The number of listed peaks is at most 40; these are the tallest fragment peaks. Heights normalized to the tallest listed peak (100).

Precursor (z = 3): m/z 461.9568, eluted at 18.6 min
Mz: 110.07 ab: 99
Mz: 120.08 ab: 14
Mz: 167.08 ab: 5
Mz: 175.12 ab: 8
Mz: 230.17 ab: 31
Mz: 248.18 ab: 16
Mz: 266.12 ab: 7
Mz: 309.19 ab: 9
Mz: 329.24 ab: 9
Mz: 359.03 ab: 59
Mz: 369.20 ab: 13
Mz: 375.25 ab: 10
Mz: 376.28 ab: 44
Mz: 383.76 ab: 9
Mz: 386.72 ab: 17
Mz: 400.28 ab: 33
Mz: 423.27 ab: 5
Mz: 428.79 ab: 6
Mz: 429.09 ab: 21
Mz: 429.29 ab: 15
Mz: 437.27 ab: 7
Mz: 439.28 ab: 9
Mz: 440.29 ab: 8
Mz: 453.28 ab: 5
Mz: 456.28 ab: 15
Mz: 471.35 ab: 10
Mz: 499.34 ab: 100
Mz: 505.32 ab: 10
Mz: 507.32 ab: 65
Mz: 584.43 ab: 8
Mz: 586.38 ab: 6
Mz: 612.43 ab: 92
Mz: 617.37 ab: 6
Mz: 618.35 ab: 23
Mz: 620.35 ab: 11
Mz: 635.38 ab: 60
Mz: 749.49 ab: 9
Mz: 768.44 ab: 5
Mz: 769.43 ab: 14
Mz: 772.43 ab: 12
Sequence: (+229.16)-VAVIHQMK(+229.16), probability 0.99
Modifications: a TMT 6/10/11-plex tag on the N-terminus and a TMT 6/10/11-plex tag on K8; Molecular formula: C57[13C]8H112N14[15N]2O14S; Theoretical neutral mass: 1382.8474 Da; Intensity explained: 73%; Bond coverage: 7 of 7; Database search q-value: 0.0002; Taxon: Homo sapiens; Neutral mass: 1382.849 Da; Order not fixed by the main ion series: none
Annotation: 110.07: Imm-H; 230.17: intact tag; 266.12: internal-HQ; 329.24: b1; 375.25: b5(2+); 376.28: y1; 386.72: y4(2+); 400.28: b2; 439.28: b6(2+); 456.28: precursor-17(3+); 471.35: a3; 499.34: b3; 507.32: y2; 584.43: a4; 612.43: b4; 617.37: y3-18; 618.35: y3-17; 635.38: y3; 749.49: b5; 772.43: y4

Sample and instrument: The analysed material came from Homo sapiens. Experimental condition: material: sperm from semen; clinical group: normal. Peptides were generated by digestion with trypsin. Acquired on Orbitrap Fusion with HCD.